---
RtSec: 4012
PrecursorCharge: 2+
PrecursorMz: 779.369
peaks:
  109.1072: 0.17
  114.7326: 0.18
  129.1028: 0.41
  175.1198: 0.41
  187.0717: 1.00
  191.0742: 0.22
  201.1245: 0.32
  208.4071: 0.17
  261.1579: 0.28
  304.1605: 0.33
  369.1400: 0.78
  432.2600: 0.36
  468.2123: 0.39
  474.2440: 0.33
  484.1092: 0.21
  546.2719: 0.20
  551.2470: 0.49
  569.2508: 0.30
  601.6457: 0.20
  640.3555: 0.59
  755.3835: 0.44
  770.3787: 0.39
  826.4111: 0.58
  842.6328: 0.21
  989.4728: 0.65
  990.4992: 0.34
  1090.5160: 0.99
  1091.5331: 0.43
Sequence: (pyro)-QAGEVTYADAHKER [secure]
Calculated mass: 1556.7219 Da | Share of listed intensity explained: 67% | Backbone bonds with an ion: 9 of 13 | From protein: Serine/arginine-rich splicing factor 6 (Srsf6, Q3TWW8) | Taxon: Mus musculus
Fragment assignments: 175.1198 (y1); 187.0717 (GE internal); 201.1245 (VT internal); 304.1605 (y2); 369.1400 (b4); 432.2600 (y3); 468.2123 (b5); 551.2470 (b6-H2O); 569.2508 (b6); 640.3555 (y5); 755.3835 (y6); 826.4111 (y7); 989.4728 (y8); 1090.5160 (y9)

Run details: The sample was obtained from Mus musculus. Digestion: trypsin. Spectra from Q Exactive Plus, fragmentation method HCD.